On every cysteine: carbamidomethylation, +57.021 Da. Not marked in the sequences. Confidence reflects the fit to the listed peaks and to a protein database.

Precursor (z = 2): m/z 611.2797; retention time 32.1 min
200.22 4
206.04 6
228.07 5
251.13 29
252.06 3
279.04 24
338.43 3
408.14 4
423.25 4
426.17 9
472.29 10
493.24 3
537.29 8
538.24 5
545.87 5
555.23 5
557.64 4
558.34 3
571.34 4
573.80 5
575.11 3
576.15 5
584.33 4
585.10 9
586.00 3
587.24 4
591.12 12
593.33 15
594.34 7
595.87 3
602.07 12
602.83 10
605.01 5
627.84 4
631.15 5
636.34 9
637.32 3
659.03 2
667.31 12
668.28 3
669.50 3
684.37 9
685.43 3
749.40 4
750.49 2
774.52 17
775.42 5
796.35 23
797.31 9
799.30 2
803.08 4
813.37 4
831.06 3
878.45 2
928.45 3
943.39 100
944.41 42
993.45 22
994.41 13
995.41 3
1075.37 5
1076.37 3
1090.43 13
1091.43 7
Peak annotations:
- y7, 943.39
- y7 isotope, 944.41
- a2, 251.13
- b2, 279.04
- y6, 796.35
- y8, 1090.43
- parent-H2O++, 602.07
- y5, 667.31
- y7++, 472.29
- b3, 426.17
- b5, 684.37
- y6 isotope, 797.31
- y8 isotope, 1091.43
- b8, 1075.37
- b4, 555.23
- y8++, 545.87
- b3-H2O, 408.14
- y3, 423.25
- y5 isotope, 668.28
- b8 isotope, 1076.37
- b5 isotope, 685.43
- b6, 799.30
Candidates, best first:
* MFFEEDYIK (99%)
Mods: none
Elemental formula: C58H80N10O17S
Calculated monoisotopic mass: 1220.5424 Da
Precursor mass error: +2.0 ppm
Bond coverage: 7 of 8
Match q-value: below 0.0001
Order not shown by the fragments: Y7-I8

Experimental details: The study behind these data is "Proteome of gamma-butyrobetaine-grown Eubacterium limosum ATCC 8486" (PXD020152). Organism(s): Eubacterium limosum. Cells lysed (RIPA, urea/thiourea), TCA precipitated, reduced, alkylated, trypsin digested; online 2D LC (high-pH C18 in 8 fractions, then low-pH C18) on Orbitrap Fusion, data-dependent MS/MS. Conditions of this sample: strain: ATCC 8486; genome: CP019962.1; material: cells; treatment: gamma-butyrobetaine as growth substrate; dose: 50 mM; medium: defined anaerobic low salt medium. Protein cleavage by trypsin. Recorded on Orbitrap Fusion. MS2 resolution: low (0.5 m/z tolerance).